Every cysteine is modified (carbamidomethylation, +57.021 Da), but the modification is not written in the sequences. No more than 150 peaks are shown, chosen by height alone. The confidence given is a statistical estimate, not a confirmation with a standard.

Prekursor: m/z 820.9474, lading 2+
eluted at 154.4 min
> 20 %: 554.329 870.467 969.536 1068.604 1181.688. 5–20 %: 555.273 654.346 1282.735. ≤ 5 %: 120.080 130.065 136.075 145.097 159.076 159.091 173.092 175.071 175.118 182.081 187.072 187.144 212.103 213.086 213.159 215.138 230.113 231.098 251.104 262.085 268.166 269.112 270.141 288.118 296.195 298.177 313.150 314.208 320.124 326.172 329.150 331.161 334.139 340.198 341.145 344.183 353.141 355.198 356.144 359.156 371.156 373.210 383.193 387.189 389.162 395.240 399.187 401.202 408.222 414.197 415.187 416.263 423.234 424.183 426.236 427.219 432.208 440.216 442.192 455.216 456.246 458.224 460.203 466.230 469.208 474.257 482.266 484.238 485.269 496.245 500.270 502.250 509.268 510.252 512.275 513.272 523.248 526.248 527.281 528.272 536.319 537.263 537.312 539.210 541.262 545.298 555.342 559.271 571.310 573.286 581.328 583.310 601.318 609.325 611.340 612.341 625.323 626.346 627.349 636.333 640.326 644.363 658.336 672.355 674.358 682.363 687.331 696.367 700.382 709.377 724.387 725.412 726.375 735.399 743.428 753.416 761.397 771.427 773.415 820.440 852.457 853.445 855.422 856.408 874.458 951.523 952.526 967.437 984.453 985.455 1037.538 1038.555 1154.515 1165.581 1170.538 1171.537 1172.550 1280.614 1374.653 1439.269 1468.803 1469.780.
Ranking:
- ATGETIVVPVEEAVAR, high, 99%
Molecular formula: C71H121N19O25; Precursor mass error: +1.3 ppm; Bond coverage: 10 of 15; Observed mass: 1639.880 Da; Stretches of unproven order: A1-T2, V10-E12, A13-A15
Peaks accounted for: 175.12: y1, 416.26: y4, 773.42: y7, 870.47: y8, 969.54: y9, 485.27: y9(2+), 1068.60: y10, 1181.69: y11, 1282.74: y12, 1468.80: y14, 173.09: b2, 230.11: b3, 359.16: b4, 460.20: b5, 573.29: b6, 672.36: b7, 771.43: b8, 528.27: y5-NH3, 852.46: y8-H2O, 853.45: y8-NH3, 951.52: y9-H2O, 212.10: b3-H2O, 341.15: b4-H2O, 442.19: b5-H2O, 555.27: b6-H2O, 654.35: b7-H2O, 753.42: b8-H2O, 145.10: a2, 331.16: a4, 432.21: a5, 644.36: a7, 743.43: a8, 159.08: int. TG, 187.07: int. GE, 187.14: int. TI-CO, 213.09: int. ET-H2O, 213.16: int. IV, 215.14: int. TI, 231.10: int. ET, 288.12: int. TGE, 296.20: int. VVP, 314.21: int. TIV, 326.17: int. PVE, 344.18: int. ETI, 401.20: int. GETI, 455.22: int. PVEE, 526.25: int. PVEEA, 625.32: int. PVEEAV, 952.53: y9-H2O isotope

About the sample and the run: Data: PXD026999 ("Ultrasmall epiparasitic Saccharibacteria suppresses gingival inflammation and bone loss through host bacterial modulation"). The biological material was derived from Schaalia odontolytica. Sample details: material: cell wall; medium: brain heart infusion (BHI) broth; time: 24 h growth; extract: mutanolysin-released cell wall proteins. The digesting enzyme was trypsin. Measured on Orbitrap Fusion.